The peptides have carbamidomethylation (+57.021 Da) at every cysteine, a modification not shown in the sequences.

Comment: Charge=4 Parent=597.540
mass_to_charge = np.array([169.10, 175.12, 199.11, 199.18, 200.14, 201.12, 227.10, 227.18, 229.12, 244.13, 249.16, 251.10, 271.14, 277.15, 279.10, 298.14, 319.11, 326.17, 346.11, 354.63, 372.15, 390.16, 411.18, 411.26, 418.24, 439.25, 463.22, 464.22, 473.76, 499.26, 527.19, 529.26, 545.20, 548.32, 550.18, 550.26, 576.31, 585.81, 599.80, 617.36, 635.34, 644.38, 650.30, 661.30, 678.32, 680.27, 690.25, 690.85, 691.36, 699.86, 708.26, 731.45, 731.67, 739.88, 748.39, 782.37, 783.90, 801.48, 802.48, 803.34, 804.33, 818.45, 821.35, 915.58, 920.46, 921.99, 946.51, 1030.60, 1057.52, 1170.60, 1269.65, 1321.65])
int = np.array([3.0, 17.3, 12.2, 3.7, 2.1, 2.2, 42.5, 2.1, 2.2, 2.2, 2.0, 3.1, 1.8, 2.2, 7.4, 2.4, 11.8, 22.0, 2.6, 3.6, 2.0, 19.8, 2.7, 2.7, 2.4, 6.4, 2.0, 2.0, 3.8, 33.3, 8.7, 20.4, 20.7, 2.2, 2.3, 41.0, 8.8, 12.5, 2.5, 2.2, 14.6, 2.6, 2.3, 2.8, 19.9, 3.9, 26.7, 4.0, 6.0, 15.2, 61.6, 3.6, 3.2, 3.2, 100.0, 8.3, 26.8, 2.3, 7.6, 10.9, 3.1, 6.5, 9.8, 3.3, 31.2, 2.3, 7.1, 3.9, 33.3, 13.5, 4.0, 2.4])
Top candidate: CGTPEYLAPEVLHK[GG]QPYDR (prob. 99%)
PTMs: a diglycine remnant of ubiquitin on K14 | Theoretical neutral mass: 2386.1376 Da | Explained intensity: 88% | Cleavages seen: 13 of 18 | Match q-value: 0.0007 | From protein: Serine/threonine-protein kinase Sgk1 (Sgk1, Q9WVC6) | Residues: 258-276 | Organism: Mus musculus | Neutral mass: 2386.131 Da | Residues the ladder does not order: C1-T3, P4-E5, P16-D18
Fragment annotation: 175.12 y1+ | 550.26 y4+ | 678.32 y5+ | 920.46 y6+ | 1057.52 y7+ | 529.26 y7++ | 1170.60 y8+ | 585.81 y8++ | 635.34 y9++ | 699.86 y10++ | 748.39 y11++ | 499.26 y11+++ | 783.90 y12++ | 921.99 y14++ | 319.11 b3+ | 545.20 b5+ | 708.26 b6+ | 821.35 b7+ | 661.30 y5-NH3+ | 690.85 y10-H2O++ | 739.88 y11-NH3++ | 527.19 b5-H2O+ | 690.25 b6-H2O+ | 803.34 b7-H2O+ | 680.27 a6+ | 169.10 AP internal | 199.11 TP internal | 201.12 EV-CO internal | 227.10 PE internal | 229.12 EV internal | 249.16 YL-CO internal | 251.10 YD-CO internal | 277.15 YL internal | 279.10 YD internal | 298.14 APE internal | 326.17 PEV internal | 390.16 PEY internal | 439.25 PEVL internal | 576.31 PEVLH internal | 818.45 PEVLHK[GG] internal | 691.36 y10-H2O++ isotope

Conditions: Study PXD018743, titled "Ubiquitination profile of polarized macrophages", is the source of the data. The sample is from Mus musculus. Conditions of this sample: material: macrophages; treatment: vehicle (PBS); extract: K-ε-GG ubiquitin remnant peptide enrichment. Protein cleavage by trypsin. Instrument = Q Exactive; fragmentation = HCD.